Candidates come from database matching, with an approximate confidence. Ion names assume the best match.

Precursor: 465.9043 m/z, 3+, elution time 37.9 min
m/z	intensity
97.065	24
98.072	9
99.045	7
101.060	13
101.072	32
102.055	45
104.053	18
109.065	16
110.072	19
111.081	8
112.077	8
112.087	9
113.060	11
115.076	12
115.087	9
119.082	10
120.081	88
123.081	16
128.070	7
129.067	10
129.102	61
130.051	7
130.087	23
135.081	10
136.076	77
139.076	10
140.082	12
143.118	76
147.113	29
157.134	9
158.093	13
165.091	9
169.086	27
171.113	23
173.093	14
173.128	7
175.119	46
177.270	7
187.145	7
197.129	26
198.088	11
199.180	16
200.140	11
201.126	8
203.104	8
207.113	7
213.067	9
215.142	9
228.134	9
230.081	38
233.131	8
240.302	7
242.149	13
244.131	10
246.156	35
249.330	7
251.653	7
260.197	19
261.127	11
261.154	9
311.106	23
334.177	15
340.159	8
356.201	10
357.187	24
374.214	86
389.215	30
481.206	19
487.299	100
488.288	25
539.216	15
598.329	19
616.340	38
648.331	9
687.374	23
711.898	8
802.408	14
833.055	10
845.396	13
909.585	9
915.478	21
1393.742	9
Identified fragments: 487.299 (y(4)), 374.214 (y(3)), 136.076 (imm. Y), 143.118 (a(2)), 175.119 (y(1)), 102.055 (imm. E), 616.340 (y(5)), 246.156 (y(2)), 101.072 (imm. Q), 357.187 (y(3)-17), 687.374 (y(6)), 171.113 (b(2)), 915.478 (y(8)), 481.206 (b(4)), 598.329 (y(5)-18), 104.053 (imm. M), 334.177 (b(3)), 539.216 (YM[+15.9949]LD internal), 802.408 (y(7)), 158.093 (y(1)-17), 356.201 (y(3)-18), 112.087 (imm. R-17)
Potential peptides:
  GLYM[+15.9949]LDAELQAR: secure
Chemical formula: C60H98N16O20S | Mass error: +3.3 ppm | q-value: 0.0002 | Protein match: Ferritin (ANACAC_03530, B0MIS5) | Organism: Anaerostipes caccae | Observed mass: 1394.691 Da

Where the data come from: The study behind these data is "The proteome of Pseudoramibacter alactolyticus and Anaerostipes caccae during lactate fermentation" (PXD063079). Species listed for the study: Anaerostipes caccae and Pseudoramibacter alactolyticus. Digestion: trypsin. Setup: Q Exactive, HCD.